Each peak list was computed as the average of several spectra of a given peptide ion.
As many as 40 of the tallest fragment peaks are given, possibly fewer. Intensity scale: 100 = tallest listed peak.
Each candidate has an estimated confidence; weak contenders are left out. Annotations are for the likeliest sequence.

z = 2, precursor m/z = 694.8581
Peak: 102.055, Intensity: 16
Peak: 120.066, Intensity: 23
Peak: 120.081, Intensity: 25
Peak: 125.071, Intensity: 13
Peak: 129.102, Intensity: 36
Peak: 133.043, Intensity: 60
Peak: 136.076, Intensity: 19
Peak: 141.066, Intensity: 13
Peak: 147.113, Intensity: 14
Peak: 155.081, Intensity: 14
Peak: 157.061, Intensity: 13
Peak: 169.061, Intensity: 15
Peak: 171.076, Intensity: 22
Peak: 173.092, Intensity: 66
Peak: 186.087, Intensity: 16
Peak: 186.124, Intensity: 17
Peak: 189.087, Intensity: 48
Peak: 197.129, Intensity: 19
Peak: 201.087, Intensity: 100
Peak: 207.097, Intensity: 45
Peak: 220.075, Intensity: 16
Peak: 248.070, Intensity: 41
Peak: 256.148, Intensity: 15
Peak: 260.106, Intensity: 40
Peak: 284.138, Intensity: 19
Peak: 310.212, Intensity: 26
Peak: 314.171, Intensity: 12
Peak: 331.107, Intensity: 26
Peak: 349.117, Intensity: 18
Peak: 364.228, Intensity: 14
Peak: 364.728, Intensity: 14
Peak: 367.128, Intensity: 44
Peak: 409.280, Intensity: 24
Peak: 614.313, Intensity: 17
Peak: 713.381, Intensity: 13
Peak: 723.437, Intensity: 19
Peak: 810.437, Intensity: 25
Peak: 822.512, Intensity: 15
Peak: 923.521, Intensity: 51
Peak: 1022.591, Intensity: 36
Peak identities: 102.06 (y1-H2O); 120.07 (y1); 133.04 (imm C(cam)); 173.09 (a2); 186.12 (int. GK); 189.09 (y2-H2O); 197.13 (int. PV); 201.09 (b2); 207.10 (y2); 220.08 (int. C[Carbamidomethyl]S-CO); 248.07 (int. C[Carbamidomethyl]S); 260.11 (int. VC[Carbamidomethyl]); 310.21 (int. PVI); 314.17 (b3); 349.12 (y3-H2O); 367.13 (y3); 409.28 (int. PVIV); 614.31 (b6); 810.44 (b8); 923.52 (b9); 1022.59 (b10)
Rank 1: AELDGKPVIVC[Carbamidomethyl]ST (0.99)
Modified residues: carbamidomethylation on C11; Formula: C59H101N15O21S; Calculated mass: 1387.7017 Da; Matched intensity: 69%

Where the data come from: This sample is of Escherichia coli origin. Fragmentation = HCD.